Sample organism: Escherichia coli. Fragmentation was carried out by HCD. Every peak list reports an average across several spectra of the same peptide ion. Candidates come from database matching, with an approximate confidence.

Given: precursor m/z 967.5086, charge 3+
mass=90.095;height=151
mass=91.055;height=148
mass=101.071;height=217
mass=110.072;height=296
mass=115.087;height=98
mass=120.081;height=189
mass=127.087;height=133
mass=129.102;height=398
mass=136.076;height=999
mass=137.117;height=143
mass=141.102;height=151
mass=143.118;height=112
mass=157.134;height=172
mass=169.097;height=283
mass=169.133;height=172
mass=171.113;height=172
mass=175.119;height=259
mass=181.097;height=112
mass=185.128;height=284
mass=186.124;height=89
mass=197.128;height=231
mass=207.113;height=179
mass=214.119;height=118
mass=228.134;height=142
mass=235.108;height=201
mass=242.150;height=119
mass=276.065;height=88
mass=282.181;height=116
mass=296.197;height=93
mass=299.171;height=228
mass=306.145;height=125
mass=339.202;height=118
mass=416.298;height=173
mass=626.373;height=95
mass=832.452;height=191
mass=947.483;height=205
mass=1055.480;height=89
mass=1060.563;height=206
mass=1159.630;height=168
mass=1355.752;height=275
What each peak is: 175.119 (y1); 416.298 (y3); 832.452 (y7); 947.483 (y8); 1060.563 (y9); 1159.630 (y10); 1355.752 (y12); 306.145 (b3); 115.087 (a2); 214.119 (internal GVG); 228.134 (internal VGA); 242.150 (internal AIG); 282.181 (internal PAI); 296.197 (internal PVV); 339.202 (internal PAIG); 136.076 (imm(Y))
Putative peptide: AAYSSGK(+43.01)PAIGVGAGNTPVVIDETADIKR
Posterior probability: 0.85
Also possible: (+43.01)-AAYSSGKPAIGVGAGNTPVVIDETADIKR (0.05)
The doubt is over which residue is modified.
Modified residues: carbamylation on K7
Species: Escherichia coli
Residues whose order the peaks leave open: A1-Y3, S4-T17, P18-V19, E23-D26, I27-K28